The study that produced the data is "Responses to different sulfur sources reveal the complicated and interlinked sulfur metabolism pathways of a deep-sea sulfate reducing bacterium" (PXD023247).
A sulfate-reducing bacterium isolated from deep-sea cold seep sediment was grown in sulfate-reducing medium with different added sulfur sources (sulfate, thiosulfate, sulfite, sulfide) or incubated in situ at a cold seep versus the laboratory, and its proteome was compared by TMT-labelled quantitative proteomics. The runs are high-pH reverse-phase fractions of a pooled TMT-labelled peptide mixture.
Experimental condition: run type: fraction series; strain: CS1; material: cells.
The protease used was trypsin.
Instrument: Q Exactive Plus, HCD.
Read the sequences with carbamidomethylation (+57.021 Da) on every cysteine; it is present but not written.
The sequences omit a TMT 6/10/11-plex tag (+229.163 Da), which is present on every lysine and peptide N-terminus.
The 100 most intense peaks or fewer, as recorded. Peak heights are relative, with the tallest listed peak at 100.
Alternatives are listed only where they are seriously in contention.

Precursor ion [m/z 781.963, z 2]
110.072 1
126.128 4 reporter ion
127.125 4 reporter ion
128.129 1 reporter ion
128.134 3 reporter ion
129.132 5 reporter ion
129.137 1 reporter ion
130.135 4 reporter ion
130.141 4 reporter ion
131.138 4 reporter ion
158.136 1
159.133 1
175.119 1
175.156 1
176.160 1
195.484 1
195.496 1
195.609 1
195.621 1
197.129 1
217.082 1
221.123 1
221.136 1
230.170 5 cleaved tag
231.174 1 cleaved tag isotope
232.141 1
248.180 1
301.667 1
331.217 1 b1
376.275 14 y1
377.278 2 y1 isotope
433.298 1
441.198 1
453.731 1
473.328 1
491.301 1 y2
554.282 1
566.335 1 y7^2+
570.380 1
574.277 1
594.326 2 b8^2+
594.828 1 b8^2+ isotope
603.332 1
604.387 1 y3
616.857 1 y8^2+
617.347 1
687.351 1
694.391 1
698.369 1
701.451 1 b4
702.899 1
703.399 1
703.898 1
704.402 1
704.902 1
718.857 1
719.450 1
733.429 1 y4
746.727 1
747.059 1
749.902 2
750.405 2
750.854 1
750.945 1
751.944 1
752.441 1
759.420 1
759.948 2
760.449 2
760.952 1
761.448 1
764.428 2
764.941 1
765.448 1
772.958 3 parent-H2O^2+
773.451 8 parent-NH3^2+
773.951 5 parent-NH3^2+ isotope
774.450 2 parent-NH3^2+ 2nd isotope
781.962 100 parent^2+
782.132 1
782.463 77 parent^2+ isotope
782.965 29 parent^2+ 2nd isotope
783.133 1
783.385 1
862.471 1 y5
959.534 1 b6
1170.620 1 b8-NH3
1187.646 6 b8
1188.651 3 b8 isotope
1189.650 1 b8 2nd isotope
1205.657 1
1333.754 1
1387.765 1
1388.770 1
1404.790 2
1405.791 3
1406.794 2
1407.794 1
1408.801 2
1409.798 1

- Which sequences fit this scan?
  TTLREELDK
ID confidence: 0.99

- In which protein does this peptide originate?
  Uncharacterized protein (E8L03_10300, A0ABX6NFF3), residues 781 to 789 (other genes whose proteins hold it: 1).